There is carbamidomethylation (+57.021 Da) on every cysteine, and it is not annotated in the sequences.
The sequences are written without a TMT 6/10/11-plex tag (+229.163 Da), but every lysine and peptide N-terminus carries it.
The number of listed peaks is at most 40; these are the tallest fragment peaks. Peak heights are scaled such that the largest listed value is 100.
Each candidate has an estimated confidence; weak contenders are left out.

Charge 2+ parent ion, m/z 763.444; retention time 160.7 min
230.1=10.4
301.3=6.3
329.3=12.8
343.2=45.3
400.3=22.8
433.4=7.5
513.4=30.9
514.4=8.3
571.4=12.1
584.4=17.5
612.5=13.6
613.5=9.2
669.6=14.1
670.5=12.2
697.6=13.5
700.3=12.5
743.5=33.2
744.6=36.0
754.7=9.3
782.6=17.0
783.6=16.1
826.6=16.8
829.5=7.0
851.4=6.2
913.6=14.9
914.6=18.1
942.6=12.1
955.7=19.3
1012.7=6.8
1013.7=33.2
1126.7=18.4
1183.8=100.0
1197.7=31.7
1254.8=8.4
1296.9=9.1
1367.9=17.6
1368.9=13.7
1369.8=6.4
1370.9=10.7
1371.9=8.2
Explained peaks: 343.2: y3 | 571.4: y5 | 700.3: y6 | 829.5: y7 | 942.6: y8 | 1013.7: y9 | 1126.7: y10 | 1197.7: y11 | 329.3: b1 | 400.3: b2 | 513.4: b3 | 584.4: b4 | 697.6: b5 | 826.6: b6 | 955.7: b7 | 1183.8: b9 | 1254.8: b10 | 301.3: a1 | 669.6: a5 | 754.7: parent-H2O++ | 514.4: b3 13C
Assignment: VALALEELDAPR
Probability correct: 0.99
Lower-ranked matches: none close
PTMs: only the fixed ones
Formula: C65[13C]4H117N16[15N]O21
Explained intensity: 63%
Backbone bonds with an ion: 9 of 11
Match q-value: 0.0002
Taxon: Homo sapiens

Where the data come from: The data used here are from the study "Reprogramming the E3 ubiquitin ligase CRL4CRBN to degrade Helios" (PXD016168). Sample source (organism): Homo sapiens. Sample details: run type: fraction series; strain: Jurkat; material: cells; health: T-cell acute lymphoblastic leukemia cell line; time: 4 hours; tmt channels: vehicle (DMSO) x3, ALV1 1 µM, ALV2 1 µM; fraction: 16. For digestion, trypsin was used. Fragmentation was carried out by CID, with Orbitrap Fusion Lumos as the instrument. Fragment m/z values are accurate only to about 0.5.